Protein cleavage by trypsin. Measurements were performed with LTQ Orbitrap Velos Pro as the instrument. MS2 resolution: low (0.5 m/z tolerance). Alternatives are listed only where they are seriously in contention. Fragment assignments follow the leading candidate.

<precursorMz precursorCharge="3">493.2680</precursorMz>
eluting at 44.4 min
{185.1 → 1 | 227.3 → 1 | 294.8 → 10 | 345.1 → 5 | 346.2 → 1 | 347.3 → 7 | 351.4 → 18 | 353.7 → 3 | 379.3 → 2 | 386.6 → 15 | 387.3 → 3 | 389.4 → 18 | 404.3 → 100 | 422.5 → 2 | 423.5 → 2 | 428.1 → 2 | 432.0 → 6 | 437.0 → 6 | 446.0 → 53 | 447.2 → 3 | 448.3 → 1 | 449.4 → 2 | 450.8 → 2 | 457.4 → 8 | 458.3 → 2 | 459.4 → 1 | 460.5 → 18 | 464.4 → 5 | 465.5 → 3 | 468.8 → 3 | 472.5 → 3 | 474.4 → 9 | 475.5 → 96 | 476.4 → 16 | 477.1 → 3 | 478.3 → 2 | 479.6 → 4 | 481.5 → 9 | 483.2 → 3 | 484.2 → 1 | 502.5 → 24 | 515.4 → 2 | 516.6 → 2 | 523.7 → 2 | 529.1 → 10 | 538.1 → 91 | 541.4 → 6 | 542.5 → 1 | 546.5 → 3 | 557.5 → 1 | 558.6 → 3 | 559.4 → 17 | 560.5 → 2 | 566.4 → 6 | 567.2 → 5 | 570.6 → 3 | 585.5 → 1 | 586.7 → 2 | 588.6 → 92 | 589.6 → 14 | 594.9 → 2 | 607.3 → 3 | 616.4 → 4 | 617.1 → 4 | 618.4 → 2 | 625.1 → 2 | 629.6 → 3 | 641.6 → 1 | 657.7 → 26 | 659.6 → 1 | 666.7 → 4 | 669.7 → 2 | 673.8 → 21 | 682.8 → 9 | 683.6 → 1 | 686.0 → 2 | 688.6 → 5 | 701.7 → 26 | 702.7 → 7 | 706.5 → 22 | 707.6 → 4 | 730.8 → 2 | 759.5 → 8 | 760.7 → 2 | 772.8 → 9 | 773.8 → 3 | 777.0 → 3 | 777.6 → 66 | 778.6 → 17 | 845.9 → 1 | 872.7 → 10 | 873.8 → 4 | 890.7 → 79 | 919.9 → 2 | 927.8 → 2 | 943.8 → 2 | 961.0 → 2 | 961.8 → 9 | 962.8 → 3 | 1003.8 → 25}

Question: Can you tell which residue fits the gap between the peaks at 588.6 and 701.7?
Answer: The two peaks differ by 113.1; this matches leucine or isoleucine (L/I), residue mass 113.1.

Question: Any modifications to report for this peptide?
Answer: The answer is no.

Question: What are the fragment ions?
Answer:
404.3  y4
475.5  y5
588.6  y6
294.8  y6²⁺
701.7  y7
351.4  y7²⁺
772.8  y8
919.9  y9
460.5  y9²⁺
625.1  y12²⁺
682.8  y13²⁺
559.4  b6
706.5  b7
777.6  b8
389.4  b8²⁺
890.7  b9
446.0  b9²⁺
1003.8  b10
502.5  b10²⁺
538.1  b11²⁺
570.6  y6-H2O
673.8  y13-H2O²⁺
688.6  b7-H2O
759.5  b8-H2O
872.7  b9-H2O
529.1  b11-H2O²⁺
657.7  b14-H2O²⁺
476.4  y5 iso1
560.5  b6 iso1
589.6  y6 iso1
702.7  y7 iso1
707.6  b7 iso1
760.7  b8-H2O iso1
773.8  y8 iso1
778.6  b8 iso1
873.8  b9-H2O iso1

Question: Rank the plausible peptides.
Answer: GGDDTLFALIAGTVK [near certain]

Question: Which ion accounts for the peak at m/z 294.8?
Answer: That's y6²⁺ at m/z 294.8, in other words the last 6 residues (IAGTVK), charge 2+.

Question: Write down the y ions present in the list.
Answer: y4, y5, y6, y7, y8, y9, y12 and y13.

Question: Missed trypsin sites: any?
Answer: Count: 0.